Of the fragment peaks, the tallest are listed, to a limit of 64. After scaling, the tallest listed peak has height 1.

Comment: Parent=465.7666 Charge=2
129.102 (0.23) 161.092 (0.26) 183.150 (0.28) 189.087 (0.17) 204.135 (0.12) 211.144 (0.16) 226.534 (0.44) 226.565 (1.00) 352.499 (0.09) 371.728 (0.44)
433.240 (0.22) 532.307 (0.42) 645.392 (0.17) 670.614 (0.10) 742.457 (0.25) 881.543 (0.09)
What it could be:
1) TSPLVTQGK, 0.99
PTMs: none | Elemental formula: C40H71N11O14 | Calculated monoisotopic mass: 929.5182 Da | Precursor mass error: +0.5 ppm | Explained intensity: 61% | Bonds covered: 5 of 8 | Neutral mass: 929.519 Da | Peptide ends: one end was not made by the enzyme | Order taken from the database: T1-S2, T6-Q7, G8-K9
Assigned peaks: 371.728 (y7++), 532.307 (y5+), 183.150 (int(PL-CO)), 161.092 (a2+), 742.457 (y7+), 129.102 (y1-H2O+), 433.240 (y4+), 645.392 (y6+), 189.087 (b2+), 211.144 (int(PL)), 204.135 (y2+)

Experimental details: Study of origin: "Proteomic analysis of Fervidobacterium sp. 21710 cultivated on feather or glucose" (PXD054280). Proteins extracted by bead-beating, short SDS-PAGE migration, single band excised, cysteines alkylated, trypsin digestion; peptides analysed on Orbitrap Exploris 480 in data-dependent mode; spectral counting. Experimental condition: organism: Fervidobacterium sp; strain: DSM 21710; genome: CP126500. Digest: trypsin. Run on Orbitrap Exploris 480.